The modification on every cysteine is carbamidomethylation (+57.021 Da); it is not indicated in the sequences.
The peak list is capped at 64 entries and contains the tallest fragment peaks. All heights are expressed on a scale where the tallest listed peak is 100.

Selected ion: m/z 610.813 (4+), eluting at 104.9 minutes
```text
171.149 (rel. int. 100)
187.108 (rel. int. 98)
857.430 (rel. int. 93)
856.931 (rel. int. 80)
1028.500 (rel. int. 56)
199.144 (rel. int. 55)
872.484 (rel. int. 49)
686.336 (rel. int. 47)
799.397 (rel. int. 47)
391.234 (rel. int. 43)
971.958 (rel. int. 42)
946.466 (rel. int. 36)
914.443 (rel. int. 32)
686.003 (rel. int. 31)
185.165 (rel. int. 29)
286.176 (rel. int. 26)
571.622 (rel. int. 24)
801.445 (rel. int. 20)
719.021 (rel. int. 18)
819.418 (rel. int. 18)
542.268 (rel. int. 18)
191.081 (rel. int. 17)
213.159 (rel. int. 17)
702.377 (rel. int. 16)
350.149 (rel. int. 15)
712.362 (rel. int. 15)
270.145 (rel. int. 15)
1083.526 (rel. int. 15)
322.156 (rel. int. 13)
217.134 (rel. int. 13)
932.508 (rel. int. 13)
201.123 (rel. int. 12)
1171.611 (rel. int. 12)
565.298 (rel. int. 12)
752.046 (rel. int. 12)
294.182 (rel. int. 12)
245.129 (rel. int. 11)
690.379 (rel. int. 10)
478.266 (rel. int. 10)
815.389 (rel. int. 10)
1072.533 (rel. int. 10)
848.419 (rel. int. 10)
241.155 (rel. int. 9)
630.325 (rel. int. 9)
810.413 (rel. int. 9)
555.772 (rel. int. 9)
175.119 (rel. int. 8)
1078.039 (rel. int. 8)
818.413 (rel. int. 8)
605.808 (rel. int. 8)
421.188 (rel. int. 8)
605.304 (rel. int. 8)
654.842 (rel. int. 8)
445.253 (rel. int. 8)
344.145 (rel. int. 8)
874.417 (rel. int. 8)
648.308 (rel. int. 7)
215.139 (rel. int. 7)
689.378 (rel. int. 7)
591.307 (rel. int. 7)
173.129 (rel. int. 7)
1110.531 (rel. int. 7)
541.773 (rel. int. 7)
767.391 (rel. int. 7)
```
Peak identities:
171.15  internal VV-CO
185.17  internal VL-CO
187.11  b2
199.14  internal VV
213.16  internal VL
217.13  internal PF-CO
245.13  internal PF
286.18  b3
294.18  y2
344.15  internal LDD
391.23  y3
478.27  y4
542.27  y9^2
565.30  y5
571.62  y14^3
648.31  y16^3
686.00  y17^3
686.34  y17^3 isotope
712.36  y6
719.02  y18^3
752.05  y19^3
767.39  internal PNRVYH
799.40  y7
848.42  y14-NH3^2
856.93  y14^2
857.43  y14^2 isotope
914.44  y15^2
946.47  y8
971.96  y16^2
1028.50  y17^2
1078.04  y18^2
1083.53  y9
Likeliest peptide: SVVVLDDPNRVYHFSFSSPFK
Certainty: 99%
Formula: C114H166N28O32
Theoretical neutral mass: 2439.2223 Da
Cleavages seen: 14 of 20
Taxon: Nematostella vectensis
Measured neutral mass: 2439.223 Da
Order not shown by the fragments: S1-V2, P8-Y12, F20-K21

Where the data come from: Organism of origin: Nematostella vectensis. Enzyme used for proteolysis: trypsin. Instrument: Q Exactive (fragmentation by HCD).